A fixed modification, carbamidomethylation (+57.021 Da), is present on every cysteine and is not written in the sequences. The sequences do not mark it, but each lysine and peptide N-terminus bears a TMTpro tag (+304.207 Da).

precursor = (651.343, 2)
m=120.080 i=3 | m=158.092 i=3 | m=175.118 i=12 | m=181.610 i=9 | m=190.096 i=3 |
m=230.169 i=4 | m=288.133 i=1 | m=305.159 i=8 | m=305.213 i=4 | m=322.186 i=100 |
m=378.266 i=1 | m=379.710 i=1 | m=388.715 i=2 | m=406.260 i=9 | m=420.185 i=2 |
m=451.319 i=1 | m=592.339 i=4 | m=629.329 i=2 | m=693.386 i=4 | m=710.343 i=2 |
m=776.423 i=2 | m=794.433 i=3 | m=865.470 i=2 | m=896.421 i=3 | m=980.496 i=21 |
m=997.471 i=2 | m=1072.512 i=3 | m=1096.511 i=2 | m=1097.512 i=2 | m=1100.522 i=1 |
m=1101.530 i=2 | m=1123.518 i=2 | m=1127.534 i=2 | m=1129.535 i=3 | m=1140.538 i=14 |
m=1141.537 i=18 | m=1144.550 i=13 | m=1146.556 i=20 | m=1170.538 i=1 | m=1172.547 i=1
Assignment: TWTTADFR
Posterior probability: 99%
Mods: only the fixed ones
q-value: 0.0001
Neutral mass: 1300.671 Da
Assigned peaks: {"y1": 175.118, "y2": 322.186, "y6": 710.343, "y7": 896.421, "b1": 406.260, "b2": 592.339, "b3": 693.386, "b4": 794.433, "b5": 865.470, "b6": 980.496, "y1-17": 158.092, "y2-17": 305.159, "y3-17": 420.185, "b4-18": 776.423, "a1": 378.266, "int WT": 288.133, "immonium F": 120.080, "tag ion": 305.213}

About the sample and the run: Organism(s): Homo sapiens. Sample conditions: material: Merkel cell carcinoma cells. The proteins were cleaved with trypsin. Fragmentation by HCD; spectra measured on Orbitrap Eclipse.